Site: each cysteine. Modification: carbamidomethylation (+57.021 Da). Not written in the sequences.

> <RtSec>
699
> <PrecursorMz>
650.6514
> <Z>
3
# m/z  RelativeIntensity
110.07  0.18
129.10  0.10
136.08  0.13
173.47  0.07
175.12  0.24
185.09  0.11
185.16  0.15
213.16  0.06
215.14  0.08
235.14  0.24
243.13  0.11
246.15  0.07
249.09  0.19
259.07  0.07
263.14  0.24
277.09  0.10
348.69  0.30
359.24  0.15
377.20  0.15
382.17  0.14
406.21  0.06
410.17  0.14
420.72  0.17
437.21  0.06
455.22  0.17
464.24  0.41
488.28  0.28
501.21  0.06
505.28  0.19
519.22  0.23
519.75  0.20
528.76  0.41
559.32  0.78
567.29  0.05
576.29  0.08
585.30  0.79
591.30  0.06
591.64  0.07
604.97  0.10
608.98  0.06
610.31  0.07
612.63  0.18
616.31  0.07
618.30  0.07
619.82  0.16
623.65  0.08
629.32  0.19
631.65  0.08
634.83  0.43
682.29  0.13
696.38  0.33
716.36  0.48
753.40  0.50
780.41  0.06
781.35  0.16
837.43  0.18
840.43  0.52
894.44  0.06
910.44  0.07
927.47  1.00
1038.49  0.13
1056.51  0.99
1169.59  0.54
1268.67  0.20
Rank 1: M[+15.9949]EK[+114.0429]YVIESSGHAELAR
Estimated confidence: 99%
Modified residues: oxidation on M1 and a diglycine remnant of ubiquitin on K3 | Calculated monoisotopic mass: 1948.9313 Da | Precursor mass error: +0.6 ppm | Share of listed intensity explained: 88% | Protein: Synaptopodin (Synpo, Q8CC35) | Position in protein: 722-737 | Organism: Mus musculus | Precursor neutral mass: 1948.932 Da | Order not fixed by the main ion series: M1-E2
Annotated peaks:
  110.07 immonium H
  136.08 immonium Y
  175.12 y1
  185.16 internal VI-CO
  213.16 internal VI
  215.14 internal IE-CO
  235.14 internal YV-CO
  243.13 internal IE
  246.15 y2
  249.09 a2
  259.07 b2-H2O
  263.14 internal YV
  277.09 b2
  348.69 y6²⁺
  359.24 y3
  377.20 y7²⁺
  382.17 b5-H2O²⁺
  406.21 internal K[+114.0429]Y
  420.72 y8²⁺
  455.22 b3-CH4SO
  464.24 y9²⁺
  488.28 y4
  501.21 b3-H2O
  505.28 internal K[+114.0429]YV
  519.22 b3
  519.75 y10-H2O²⁺
  528.76 y10²⁺
  559.32 y5
  576.29 y11-H2O²⁺
  585.30 y11²⁺
  629.32 parent-CH4SO³⁺
  634.83 y12²⁺
  696.38 y6
  716.36 y13²⁺
  753.40 y7
  781.35 b5
  837.43 y14²⁺
  840.43 y8
  894.44 b6
  910.44 y9-NH3
  927.47 y9
  1038.49 y10-H2O
  1056.51 y10
  1169.59 y11
  1268.67 y12

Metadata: Organism of origin: Mus musculus. Recorded for this sample: material: liver tissue; health: hepatocellular carcinoma. Protein digestion was performed with trypsin. Mass spectrometer Orbitrap Fusion, fragmentation HCD.